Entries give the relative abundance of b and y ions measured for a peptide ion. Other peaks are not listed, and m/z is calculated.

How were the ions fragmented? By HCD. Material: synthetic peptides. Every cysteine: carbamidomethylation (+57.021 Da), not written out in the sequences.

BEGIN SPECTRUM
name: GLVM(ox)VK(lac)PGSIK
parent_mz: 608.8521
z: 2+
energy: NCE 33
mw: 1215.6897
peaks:
mass 501.303, rel 100.00, ann y5
mass 701.419, rel 41.41, ann y6
mass 800.488, rel 37.04, ann y7
mass 947.523, rel 32.52, ann y8
mass 270.181, rel 18.74, ann b3
mass 171.113, rel 18.15, ann b2
mass 417.217, rel 12.19, ann b4
mass 474.265, rel 11.36, ann y8(2+)
mass 147.113, rel 10.42, ann y1
mass 1046.591, rel 7.86, ann y9
mass 523.799, rel 6.29, ann y9(2+)
mass 260.197, rel 4.37, ann y2
mass 516.285, rel 4.18, ann b5
mass 404.250, rel 3.93, ann y4
mass 347.229, rel 3.80, ann y3
mass 716.401, rel 1.60, ann b6
mass 400.747, rel 1.15, ann y7(2+)
mass 351.213, rel 0.68, ann y6(2+)
END SPECTRUM

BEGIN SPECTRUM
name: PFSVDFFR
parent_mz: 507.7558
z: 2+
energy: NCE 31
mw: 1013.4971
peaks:
mass 770.383, rel 100.00, ann y6
mass 917.452, rel 58.50, ann y7
mass 245.128, rel 27.71, ann b2
mass 469.256, rel 27.27, ann y3
mass 584.283, rel 21.81, ann y4
mass 175.119, rel 19.91, ann y1
mass 683.351, rel 15.59, ann y5
mass 332.160, rel 12.14, ann b3
mass 322.187, rel 1.82, ann y2
mass 546.256, rel 1.41, ann b5
mass 431.229, rel 0.16, ann b4
END SPECTRUM

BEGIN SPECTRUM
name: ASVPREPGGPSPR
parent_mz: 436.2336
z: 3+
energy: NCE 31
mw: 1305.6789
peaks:
mass 525.278, rel 100.00, ann y10(2+)
mass 175.119, rel 88.18, ann y1
mass 574.812, rel 24.27, ann y11(2+)
mass 618.328, rel 14.77, ann y12(2+)
mass 159.076, rel 11.47, ann b2
mass 667.352, rel 3.22, ann y7
mass 456.257, rel 2.94, ann y4
mass 228.632, rel 2.70, ann y4(2+)
mass 513.278, rel 2.34, ann y5
mass 359.204, rel 1.73, ann y3
mass 476.752, rel 1.67, ann y9(2+)
mass 796.395, rel 1.55, ann y8
mass 566.791, rel 1.40, ann b12(2+)
mass 256.153, rel 1.31, ann b5(2+)
mass 257.143, rel 1.23, ann y5(2+)
mass 334.180, rel 1.13, ann y7(2+)
mass 570.299, rel 1.06, ann y6
mass 258.145, rel 0.87, ann b3
mass 1049.549, rel 0.48, ann y10
mass 320.674, rel 0.34, ann b6(2+)
mass 851.437, rel 0.21, ann b9
END SPECTRUM

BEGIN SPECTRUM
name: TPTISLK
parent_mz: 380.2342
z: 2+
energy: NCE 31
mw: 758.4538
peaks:
mass 147.113, rel 100.00, ann y1
mass 329.710, rel 52.39, ann y6(2+)
mass 561.361, rel 27.49, ann y5
mass 199.108, rel 23.50, ann b2
mass 658.413, rel 17.25, ann y6
mass 460.313, rel 14.03, ann y4
mass 347.229, rel 13.24, ann y3
mass 500.271, rel 12.39, ann b5
mass 300.155, rel 9.83, ann b3
mass 260.197, rel 3.71, ann y2
mass 613.356, rel 1.05, ann b6
mass 281.184, rel 0.75, ann y5(2+)
END SPECTRUM

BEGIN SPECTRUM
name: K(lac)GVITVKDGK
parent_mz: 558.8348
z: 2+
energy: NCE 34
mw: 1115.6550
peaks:
mass 357.213, rel 100.00, ann b3
mass 760.456, rel 57.23, ann y7
mass 647.372, rel 56.05, ann y6
mass 258.145, rel 52.05, ann b2
mass 916.546, rel 40.55, ann y9
mass 447.256, rel 31.62, ann y4
mass 204.134, rel 30.00, ann y2
mass 859.525, rel 25.56, ann y8
mass 319.161, rel 20.58, ann y3
mass 147.113, rel 18.63, ann y1
mass 546.325, rel 17.55, ann y5
mass 913.535, rel 14.72, ann b8
mass 470.297, rel 8.28, ann b4
mass 571.345, rel 3.63, ann b5
mass 458.777, rel 2.74, ann y9(2+)
END SPECTRUM

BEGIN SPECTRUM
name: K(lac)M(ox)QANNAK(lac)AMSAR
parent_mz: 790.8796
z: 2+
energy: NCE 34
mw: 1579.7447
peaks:
mass 1233.600, rel 100.00, ann y11
mass 1105.542, rel 79.30, ann y10
mass 1034.505, rel 70.41, ann y9
mass 535.266, rel 45.09, ann y5
mass 806.419, rel 38.55, ann y7
mass 735.382, rel 27.44, ann y6
mass 476.217, rel 26.20, ann b3
mass 920.462, rel 25.71, ann y8
mass 348.159, rel 24.55, ann b2
mass 333.188, rel 23.10, ann y3
mass 464.229, rel 22.91, ann y4
mass 175.119, rel 22.61, ann y1
mass 547.254, rel 19.60, ann b4
END SPECTRUM

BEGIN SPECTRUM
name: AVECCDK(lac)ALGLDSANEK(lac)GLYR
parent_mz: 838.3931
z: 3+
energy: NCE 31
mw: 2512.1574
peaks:
mass 175.119, rel 100.00, ann y1
mass 1022.527, rel 54.54, ann y8
mass 171.113, rel 54.30, ann b2
mass 338.182, rel 42.07, ann y2
mass 1224.585, rel 39.45, ann y10
mass 951.489, rel 35.82, ann y7
mass 708.404, rel 32.74, ann y5
mass 1176.502, rel 19.18, ann b10
mass 1109.559, rel 17.03, ann y9
mass 837.446, rel 12.87, ann y6
mass 511.767, rel 8.84, ann y8(2+)
mass 451.266, rel 8.50, ann y3
mass 560.244, rel 7.37, ann b9(2+)
mass 1289.586, rel 6.55, ann b11
mass 1003.446, rel 5.66, ann b17(2+)
mass 1337.670, rel 5.11, ann y11
mass 1578.812, rel 4.53, ann y14
mass 354.706, rel 4.51, ann y5(2+)
mass 1394.691, rel 3.70, ann y12
mass 460.186, rel 2.75, ann b4
mass 903.388, rel 2.20, ann b16(2+)
mass 1562.682, rel 0.86, ann b14
mass 1507.775, rel 0.79, ann y13
END SPECTRUM

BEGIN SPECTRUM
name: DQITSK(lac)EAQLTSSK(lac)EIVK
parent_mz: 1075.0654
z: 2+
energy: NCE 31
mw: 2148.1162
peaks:
mass 244.093, rel 100.00, ann b2
mass 963.536, rel 61.28, ann y8
mass 1275.715, rel 54.15, ann y11
mass 1076.620, rel 43.99, ann y9
mass 1204.678, rel 38.09, ann y10
mass 357.177, rel 35.23, ann b3
mass 1404.758, rel 32.67, ann y12
mass 458.225, rel 28.88, ann b4
mass 862.488, rel 25.78, ann y7
mass 147.113, rel 19.71, ann y1
mass 874.415, rel 19.65, ann b7
mass 1792.954, rel 18.53, ann y15
mass 1186.595, rel 15.59, ann b10
mass 488.308, rel 15.58, ann y4
mass 1604.874, rel 14.88, ann y13
mass 945.452, rel 12.57, ann b8
mass 246.181, rel 10.69, ann y2
mass 359.265, rel 9.22, ann y3
mass 545.257, rel 8.64, ann b5
mass 1691.906, rel 8.10, ann y14
mass 1073.511, rel 7.17, ann b9
mass 775.456, rel 5.96, ann y6
mass 831.415, rel 5.49, ann b14(2+)
mass 952.478, rel 3.50, ann b16(2+)
mass 688.424, rel 2.66, ann y5
mass 1906.038, rel 2.45, ann y16
mass 745.373, rel 2.09, ann b6
mass 644.325, rel 1.55, ann b11(2+)
mass 537.259, rel 1.16, ann b9(2+)
mass 1374.675, rel 1.12, ann b12
END SPECTRUM

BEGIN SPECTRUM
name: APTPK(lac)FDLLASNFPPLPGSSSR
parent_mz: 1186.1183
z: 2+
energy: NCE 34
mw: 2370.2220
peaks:
mass 897.479, rel 100.00, ann y9
mass 590.289, rel 85.99, ann y6
mass 1316.659, rel 46.51, ann y13
mass 1245.622, rel 40.70, ann y12
mass 1429.743, rel 25.29, ann y14
mass 175.119, rel 19.90, ann y1
mass 1542.828, rel 19.21, ann y15
mass 1044.547, rel 17.75, ann y10
mass 800.426, rel 17.74, ann y8
mass 1657.854, rel 15.99, ann y16
mass 1158.590, rel 14.16, ann y11
mass 1804.923, rel 12.29, ann y17
mass 169.097, rel 12.29, ann b2
mass 270.145, rel 7.90, ann b3
mass 829.409, rel 5.33, ann b7
mass 262.151, rel 4.66, ann y2
END SPECTRUM

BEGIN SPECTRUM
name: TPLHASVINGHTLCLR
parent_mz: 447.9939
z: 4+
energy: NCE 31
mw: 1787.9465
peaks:
mass 448.234, rel 100.00, ann y3
mass 449.251, rel 31.57, ann b4
mass 662.365, rel 19.90, ann y5
mass 400.216, rel 11.63, ann y6(2+)
mass 561.318, rel 9.38, ann y4
mass 428.727, rel 8.85, ann y7(2+)
mass 175.119, rel 5.67, ann y1
mass 607.320, rel 5.44, ann b6
mass 564.301, rel 4.79, ann b11(2+)
mass 706.388, rel 3.65, ann b7
mass 304.164, rel 3.18, ann b6(2+)
mass 260.648, rel 3.07, ann b5(2+)
mass 520.288, rel 2.99, ann b5
mass 799.424, rel 2.97, ann y6
mass 447.914, rel 2.95, ann b13(3+)
mass 199.108, rel 2.40, ann b2
mass 225.129, rel 2.05, ann b4(2+)
mass 856.446, rel 1.65, ann y7
mass 288.203, rel 1.61, ann y2
mass 286.153, rel 1.31, ann y7(3+)
mass 281.163, rel 1.29, ann y4(2+)
mass 353.698, rel 1.11, ann b7(2+)
mass 410.219, rel 1.09, ann b12(3+)
mass 563.307, rel 0.93, ann y15(3+)
mass 542.290, rel 0.67, ann y9(2+)
mass 538.952, rel 0.60, ann b15(3+)
mass 312.192, rel 0.35, ann b3
mass 331.686, rel 0.27, ann y5(2+)
mass 224.620, rel 0.18, ann y3(2+)
mass 990.537, rel 0.07, ann b10
END SPECTRUM

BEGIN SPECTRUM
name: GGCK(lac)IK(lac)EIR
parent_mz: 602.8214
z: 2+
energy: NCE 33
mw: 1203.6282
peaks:
mass 730.446, rel 100.00, ann y5
mass 617.362, rel 97.46, ann y4
mass 930.562, rel 65.87, ann y6
mass 175.119, rel 44.78, ann y1
mass 417.246, rel 34.55, ann y3
mass 288.203, rel 34.16, ann y2
mass 574.311, rel 12.65, ann y8(2+)
mass 465.785, rel 6.32, ann y6(2+)
mass 1147.614, rel 5.42, ann y8
mass 475.197, rel 4.93, ann b4
mass 115.050, rel 3.77, ann b2
mass 275.081, rel 2.11, ann b3
mass 365.727, rel 1.31, ann y5(2+)
END SPECTRUM

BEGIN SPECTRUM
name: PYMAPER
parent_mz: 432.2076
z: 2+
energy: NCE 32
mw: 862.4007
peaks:
mass 603.292, rel 100.00, ann y5
mass 766.355, rel 62.06, ann y6
mass 261.123, rel 37.87, ann b2
mass 472.251, rel 34.33, ann y4
mass 175.119, rel 23.02, ann y1
mass 401.214, rel 22.12, ann y3
mass 392.164, rel 5.79, ann b3
mass 463.201, rel 2.14, ann b4
mass 304.162, rel 1.21, ann y2
mass 302.150, rel 0.92, ann y5(2+)
mass 383.681, rel 0.36, ann y6(2+)
mass 689.296, rel 0.17, ann b6
mass 236.629, rel 0.12, ann y4(2+)
END SPECTRUM

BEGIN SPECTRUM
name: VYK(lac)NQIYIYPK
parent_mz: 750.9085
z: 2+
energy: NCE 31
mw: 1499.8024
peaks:
mass 244.166, rel 100.00, ann y2
mass 407.229, rel 47.36, ann y3
mass 1038.562, rel 29.03, ann y8
mass 263.139, rel 23.34, ann b2
mass 147.113, rel 18.86, ann y1
mass 463.255, rel 18.32, ann b3
mass 683.376, rel 17.72, ann y5
mass 1238.678, rel 17.09, ann y9
mass 520.313, rel 12.32, ann y4
mass 796.460, rel 11.39, ann y6
mass 924.519, rel 8.74, ann y7
mass 577.298, rel 7.28, ann b4
mass 701.374, rel 4.13, ann y10(2+)
mass 491.256, rel 3.75, ann b7(2+)
mass 705.357, rel 3.15, ann b5
mass 1257.651, rel 1.86, ann b9
mass 353.182, rel 1.35, ann b5(2+)
mass 619.843, rel 1.34, ann y9(2+)
mass 818.441, rel 1.06, ann b6
mass 1401.741, rel 0.99, ann y10
END SPECTRUM

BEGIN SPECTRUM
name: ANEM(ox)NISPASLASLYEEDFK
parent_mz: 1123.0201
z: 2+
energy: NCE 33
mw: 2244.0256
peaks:
mass 1469.716, rel 100.00, ann y13
mass 1556.748, rel 77.64, ann y14
mass 830.357, rel 74.12, ann y6
mass 294.181, rel 62.99, ann y2
mass 1101.510, rel 58.79, ann y9
mass 315.130, rel 50.15, ann b3
mass 1030.473, rel 44.68, ann y8
mass 1030.480, rel 44.68, ann y18(2+)
mass 667.293, rel 38.45, ann y5
mass 943.441, rel 33.84, ann y7
mass 462.165, rel 28.93, ann b4
mass 538.251, rel 28.20, ann y4
mass 147.113, rel 27.29, ann y1
mass 1301.626, rel 25.73, ann y11
mass 576.208, rel 23.89, ann b5
mass 689.292, rel 21.04, ann b6
mass 1302.599, rel 20.64, ann b13
mass 1214.594, rel 18.77, ann y10
mass 186.087, rel 17.47, ann b2
mass 1372.663, rel 16.86, ann y12
mass 409.208, rel 14.82, ann y3
END SPECTRUM